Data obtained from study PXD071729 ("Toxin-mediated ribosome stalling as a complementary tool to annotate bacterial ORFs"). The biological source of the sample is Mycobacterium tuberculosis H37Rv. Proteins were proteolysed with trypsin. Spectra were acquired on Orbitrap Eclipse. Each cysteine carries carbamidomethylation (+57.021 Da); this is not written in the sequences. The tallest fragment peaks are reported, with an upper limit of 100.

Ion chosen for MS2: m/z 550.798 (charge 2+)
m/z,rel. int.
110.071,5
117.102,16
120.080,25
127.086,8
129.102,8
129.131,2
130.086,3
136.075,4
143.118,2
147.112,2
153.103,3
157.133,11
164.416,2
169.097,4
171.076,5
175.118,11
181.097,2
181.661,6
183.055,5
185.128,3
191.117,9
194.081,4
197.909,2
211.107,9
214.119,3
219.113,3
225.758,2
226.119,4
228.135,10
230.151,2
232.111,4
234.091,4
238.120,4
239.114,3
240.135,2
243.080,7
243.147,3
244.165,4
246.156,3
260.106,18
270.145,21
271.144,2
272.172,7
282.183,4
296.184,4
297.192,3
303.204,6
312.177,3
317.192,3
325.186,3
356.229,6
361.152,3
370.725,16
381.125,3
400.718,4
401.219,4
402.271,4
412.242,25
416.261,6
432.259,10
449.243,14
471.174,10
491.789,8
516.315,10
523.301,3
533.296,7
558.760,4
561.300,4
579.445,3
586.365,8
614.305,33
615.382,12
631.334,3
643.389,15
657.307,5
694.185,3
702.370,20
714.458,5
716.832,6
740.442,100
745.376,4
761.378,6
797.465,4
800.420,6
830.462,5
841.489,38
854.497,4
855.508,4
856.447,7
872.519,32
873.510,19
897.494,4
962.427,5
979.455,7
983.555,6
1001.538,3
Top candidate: VCTPGGIVAAR
How sure: 0.99
Competing matches: none in contention
PTMs: only the fixed ones
Molecular formula: C46H81N15O14S
Calculated mass: 1099.5808 Da
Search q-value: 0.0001
From protein: Methyltransferase domain-containing protein (Rv0839, I6X9X6)
Location: 133-143
What each peak is:
m/z 175.118: y1
m/z 232.111: a2
m/z 246.156: y2
m/z 260.106: b2
m/z 317.192: y3
m/z 325.186: PGGI internal
m/z 361.152: b3
m/z 370.725: y8(2+)
m/z 412.242: y9-H2O(2+)
m/z 416.261: y4
m/z 586.365: y6
m/z 643.389: y7
m/z 740.442: y8
m/z 841.489: y9
Probable co-eluting peptide: VQGTVVNVGVK, charge 2, m/z 550.33; its peaks: y1 147.112, b2 228.135, y3 303.204, y4 402.271, y5 516.315, y6 615.382, y9 872.519